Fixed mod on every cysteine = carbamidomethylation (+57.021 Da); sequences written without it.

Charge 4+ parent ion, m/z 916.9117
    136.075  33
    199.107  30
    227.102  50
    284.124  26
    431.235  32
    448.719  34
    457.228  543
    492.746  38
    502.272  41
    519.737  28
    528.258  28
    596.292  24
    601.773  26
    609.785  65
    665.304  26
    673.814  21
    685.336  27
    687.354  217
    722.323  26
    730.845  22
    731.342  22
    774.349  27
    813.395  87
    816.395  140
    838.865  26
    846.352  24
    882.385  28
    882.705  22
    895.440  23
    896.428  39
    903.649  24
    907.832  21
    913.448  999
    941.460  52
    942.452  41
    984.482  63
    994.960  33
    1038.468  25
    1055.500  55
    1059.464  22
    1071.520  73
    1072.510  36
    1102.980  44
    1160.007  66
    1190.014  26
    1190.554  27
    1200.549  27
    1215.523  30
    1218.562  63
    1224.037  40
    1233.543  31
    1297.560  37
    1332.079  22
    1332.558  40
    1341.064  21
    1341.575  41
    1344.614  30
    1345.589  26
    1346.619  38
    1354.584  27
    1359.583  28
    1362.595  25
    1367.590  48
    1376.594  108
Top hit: GPPRNYQQNYQNSESGEKNEGSESAPEGQAQQR (confidence 99%)
Mods: none | Molecular formula: C148H226N50O60 | Calculated monoisotopic mass: 3663.6170 Da | Precursor mass error: +0.2 ppm | Share of listed intensity explained: 91% | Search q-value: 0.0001 | Source protein: Y-box-binding protein 1 (YBX1, P67809)
Ion assignments:
ion	m/z
y3	431.24
y4	502.27
y6	687.35
y7	816.40
y8	913.45
y8++	457.23
y9	984.48
y9++	492.75
y10	1071.52
y11	1200.55
y13	1344.61
y19++	994.96
y20++	1059.46
y21++	1102.98
y22++	1160.01
y23++	1224.04
y25++	1362.60
b6	685.34
b7	813.40
b8	941.46
b9	1055.50
b9++	528.26
b10	1218.56
b10++	609.79
b11	1346.62
b11++	673.81
b12++	730.85
b13++	774.35
b14++	838.87
b15++	882.39
b23++	1297.56
b24++	1341.06
b25++	1376.59
y8-H2O	895.44
y8-NH3	896.43
y8-NH3++	448.72
y23-NH3++	1215.52
b9-NH3	1038.47
b9-NH3++	519.74
b11-NH3++	665.30
b12-NH3++	722.32
b24-H2O++	1332.08
b24-NH3++	1332.56
b25-H2O++	1367.59
int(PE-CO)	199.11
int(PE)	227.10
int(PEG)	284.12
immonium Y	136.08
b12++ isotope	731.34
b24++ isotope	1341.58

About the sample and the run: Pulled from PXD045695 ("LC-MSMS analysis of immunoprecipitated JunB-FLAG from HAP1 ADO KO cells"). Origin (species): Homo sapiens. Recorded for this sample: strain: HAP1; material: cells; genotype: ADO knockout, transfected with JUNB-FLAG plasmid; health: chronic myelogenous leukemia derived cell line; treatment: non-targeting control siRNA; dose: 25 nM siRNA; medium: IMDM; extract: JUNB-FLAG immunoprecipitation (Flag-Trap), Arg-C digest. The peptide ions were fragmented by HCD; the mass spectrometer was Orbitrap Eclipse.